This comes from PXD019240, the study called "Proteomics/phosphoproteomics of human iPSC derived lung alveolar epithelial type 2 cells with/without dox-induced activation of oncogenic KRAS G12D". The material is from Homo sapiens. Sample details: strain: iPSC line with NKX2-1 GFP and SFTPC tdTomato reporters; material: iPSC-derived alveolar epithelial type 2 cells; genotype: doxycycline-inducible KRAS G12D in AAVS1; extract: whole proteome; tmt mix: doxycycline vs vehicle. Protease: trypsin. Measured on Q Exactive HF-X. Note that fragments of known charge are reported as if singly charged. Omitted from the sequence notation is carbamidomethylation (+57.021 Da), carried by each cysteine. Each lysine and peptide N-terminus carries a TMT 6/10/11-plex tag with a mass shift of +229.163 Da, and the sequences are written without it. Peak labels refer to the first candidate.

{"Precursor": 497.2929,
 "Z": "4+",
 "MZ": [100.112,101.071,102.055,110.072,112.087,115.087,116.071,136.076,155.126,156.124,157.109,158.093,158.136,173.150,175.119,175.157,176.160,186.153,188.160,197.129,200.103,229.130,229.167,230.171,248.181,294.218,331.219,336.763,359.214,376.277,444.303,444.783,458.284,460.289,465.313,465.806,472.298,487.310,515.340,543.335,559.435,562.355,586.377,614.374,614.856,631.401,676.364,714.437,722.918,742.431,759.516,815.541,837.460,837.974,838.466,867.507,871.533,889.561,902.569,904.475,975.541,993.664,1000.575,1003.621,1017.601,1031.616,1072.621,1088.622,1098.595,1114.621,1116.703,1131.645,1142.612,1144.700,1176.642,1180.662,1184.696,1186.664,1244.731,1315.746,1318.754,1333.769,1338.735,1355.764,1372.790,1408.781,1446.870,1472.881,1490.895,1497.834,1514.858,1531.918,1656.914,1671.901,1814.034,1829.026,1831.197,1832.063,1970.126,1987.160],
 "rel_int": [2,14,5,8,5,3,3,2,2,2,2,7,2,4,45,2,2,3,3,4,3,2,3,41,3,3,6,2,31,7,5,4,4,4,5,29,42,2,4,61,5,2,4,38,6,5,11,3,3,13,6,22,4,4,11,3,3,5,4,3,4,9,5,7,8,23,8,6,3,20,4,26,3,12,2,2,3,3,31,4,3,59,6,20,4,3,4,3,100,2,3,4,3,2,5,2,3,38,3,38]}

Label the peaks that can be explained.
101.07 [immonium Q], 102.06 [immonium E], 112.09 [immonium R-NH3], 157.11 [y1-H2O], 158.09 [y1-NH3], 175.12 [y1], 230.17 [cleaved tag], 331.22 [y2], 359.21 [b1], 444.30 [a2], 444.78 [y5 2+], 472.30 [b2], 515.34 [a3], 543.34 [b3], 586.38 [a4], 614.37 [b4], 714.44 [a5], 742.43 [b5], 759.52 [y4], 871.53 [y5-NH3], 1000.58 [y6-NH3], 1017.60 [y6], 1098.60 [b8], 1114.62 [y7-NH3], 1131.65 [y7], 1244.73 [y8], 1355.76 [y9-NH3], 1372.79 [y9], 1497.83 [y11-NH3], 1514.86 [y11]

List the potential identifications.
ELAAQLNEEAKRR
Chance of being right: 0.99